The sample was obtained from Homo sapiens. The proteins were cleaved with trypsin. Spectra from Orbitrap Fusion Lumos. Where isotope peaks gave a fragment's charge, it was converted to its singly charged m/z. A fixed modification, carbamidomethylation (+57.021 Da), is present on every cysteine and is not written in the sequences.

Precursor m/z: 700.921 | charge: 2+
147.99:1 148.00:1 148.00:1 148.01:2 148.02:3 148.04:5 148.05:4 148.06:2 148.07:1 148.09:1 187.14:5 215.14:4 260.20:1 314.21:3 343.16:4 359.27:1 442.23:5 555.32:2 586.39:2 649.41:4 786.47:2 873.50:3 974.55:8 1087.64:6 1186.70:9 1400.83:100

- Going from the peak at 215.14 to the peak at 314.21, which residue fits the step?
  The difference is 99.07, which corresponds to valine (V), residue mass 99.07.

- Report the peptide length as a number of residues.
  13 residues in total.

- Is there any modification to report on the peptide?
  Affirmative: a heavy SILAC label on K13.

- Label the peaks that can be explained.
  649.41,y6
786.47,y7
873.50,y8
974.55,y9
1087.64,y10
1186.70,y11
215.14,b2
314.21,b3
187.14,a2
1400.83,precursor

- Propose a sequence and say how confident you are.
  TIVITSHPGQIVK[Label:13C(6)15N(2)] (prob. 99%)